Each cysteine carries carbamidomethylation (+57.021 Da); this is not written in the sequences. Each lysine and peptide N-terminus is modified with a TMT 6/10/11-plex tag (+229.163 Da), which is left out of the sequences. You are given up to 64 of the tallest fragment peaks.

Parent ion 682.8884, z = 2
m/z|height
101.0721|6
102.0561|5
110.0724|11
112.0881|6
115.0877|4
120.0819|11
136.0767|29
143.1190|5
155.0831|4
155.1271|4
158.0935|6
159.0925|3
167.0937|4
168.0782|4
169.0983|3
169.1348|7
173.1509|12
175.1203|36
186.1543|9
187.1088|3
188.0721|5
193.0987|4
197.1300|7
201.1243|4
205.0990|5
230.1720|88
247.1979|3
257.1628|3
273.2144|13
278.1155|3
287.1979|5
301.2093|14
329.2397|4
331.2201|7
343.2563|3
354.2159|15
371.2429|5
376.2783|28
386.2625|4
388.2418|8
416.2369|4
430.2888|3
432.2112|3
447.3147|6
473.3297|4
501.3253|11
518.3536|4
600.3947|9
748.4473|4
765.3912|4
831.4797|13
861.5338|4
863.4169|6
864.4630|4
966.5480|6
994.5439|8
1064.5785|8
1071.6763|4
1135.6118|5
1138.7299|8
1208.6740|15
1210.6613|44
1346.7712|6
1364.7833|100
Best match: ASLVSSGYPVR
How sure: near certain
Alternative assignments: none
Mods: only the fixed ones
Formula: C58[13C]4H102N15[15N]O18
Theoretical neutral mass: 1363.7663 Da
Mass error: -2.9 ppm
Bonds covered: 7 of 10
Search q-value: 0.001
Species: Cupriavidus necator
Neutral mass: 1363.762 Da
Specificity: one end was not made by the enzyme
Order taken from the database: S5-G7, P9-V10
Matched peaks: 112.0881 is imm R-NH3, 136.0767 is imm Y, 158.0935 is y1-NH3, 175.1203 is y1, 230.1720 is tag ion, 257.1628 is y2-NH3, 273.2144 is a1, 301.2093 is b1, 354.2159 is y3-NH3, 371.2429 is y3, 388.2418 is b2, 473.3297 is a3, 501.3253 is b3, 600.3947 is b4, 765.3912 is y7, 831.4797 is b7, 864.4630 is y8, 966.5480 is a8, 994.5439 is b8, 1064.5785 is y10, 1364.7833 is parent

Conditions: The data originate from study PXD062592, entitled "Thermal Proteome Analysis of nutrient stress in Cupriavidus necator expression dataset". Source species: Cupriavidus necator H16. Sample details: strain: H16; material: cells. For digestion, trypsin was used. MS instrument: Q Exactive. These are deconvoluted peaks, so an ion of higher charge, the precursor included, can appear at its 1+ m/z.